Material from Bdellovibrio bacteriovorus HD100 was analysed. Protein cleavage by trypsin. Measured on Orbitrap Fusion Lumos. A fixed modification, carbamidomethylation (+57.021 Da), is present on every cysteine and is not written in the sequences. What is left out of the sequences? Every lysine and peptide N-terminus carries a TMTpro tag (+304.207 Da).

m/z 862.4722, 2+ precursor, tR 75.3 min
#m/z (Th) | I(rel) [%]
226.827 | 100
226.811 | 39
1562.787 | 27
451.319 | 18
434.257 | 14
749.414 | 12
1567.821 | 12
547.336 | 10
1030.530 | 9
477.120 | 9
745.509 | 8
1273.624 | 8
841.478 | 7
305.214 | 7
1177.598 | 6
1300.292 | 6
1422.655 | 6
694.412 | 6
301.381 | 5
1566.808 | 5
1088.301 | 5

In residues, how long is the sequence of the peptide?
The peptide is 9 residues long.

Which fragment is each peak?
305.214 intact tag
434.257 b1
451.319 y1
547.336 b2
694.412 b3
841.478 b4
1030.530 y6
1177.598 y7
1273.624 b8

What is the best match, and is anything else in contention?
  ELFFSETDK (99%)

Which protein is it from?
Pyridoxamine 5'-phosphate oxidase putative domain-containing protein (Bd2670, Q6MJU8), residues 107 to 115.

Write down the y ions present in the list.
y1, y6 and y7.

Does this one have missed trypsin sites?
Missed cleavages: none.

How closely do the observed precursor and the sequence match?
m/z calculated: 862.4736. Resulting error: -1.6 ppm.